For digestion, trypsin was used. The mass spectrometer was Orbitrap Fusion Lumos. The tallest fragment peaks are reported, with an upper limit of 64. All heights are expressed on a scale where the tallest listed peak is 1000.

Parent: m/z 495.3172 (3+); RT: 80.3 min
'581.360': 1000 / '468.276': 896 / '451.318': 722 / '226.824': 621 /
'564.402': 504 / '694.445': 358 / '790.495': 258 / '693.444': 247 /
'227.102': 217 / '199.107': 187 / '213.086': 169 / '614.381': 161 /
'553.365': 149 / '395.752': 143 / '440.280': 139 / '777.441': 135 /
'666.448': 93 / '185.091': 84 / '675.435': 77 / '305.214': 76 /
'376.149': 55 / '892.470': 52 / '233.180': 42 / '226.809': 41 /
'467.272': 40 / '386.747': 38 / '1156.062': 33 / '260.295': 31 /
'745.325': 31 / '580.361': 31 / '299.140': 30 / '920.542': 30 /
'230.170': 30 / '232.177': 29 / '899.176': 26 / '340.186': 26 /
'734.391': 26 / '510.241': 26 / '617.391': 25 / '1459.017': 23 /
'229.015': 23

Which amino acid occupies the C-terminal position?
Lysine (K).

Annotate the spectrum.
int PE-CO at 199.107, int PE at 227.102, cleaved tag at 305.214, int IPE at 340.186, y4-H2O 2+ at 386.747, y4 2+ at 395.752, a1 at 440.280, y1 at 451.318, b1 at 468.276, a2 at 553.365, y2 at 564.402, b2 at 581.360, a3 at 666.448, y3-H2O at 675.435, y3 at 693.444, b3 at 694.445, y4 at 790.495, b5 at 920.542

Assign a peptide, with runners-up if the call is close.
[TMTpro]-YIIPELK[TMTpro]
Confidence: secure, 99%
Next best: none

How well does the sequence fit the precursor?
The calculated m/z equals 495.3175; accordingly, the error equals -0.6 ppm.

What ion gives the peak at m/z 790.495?
The peak at m/z 790.495 comes from y4, that is, the last 4 residues (PELK), charge 1+.

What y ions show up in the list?
y1, y2, y3 and y4.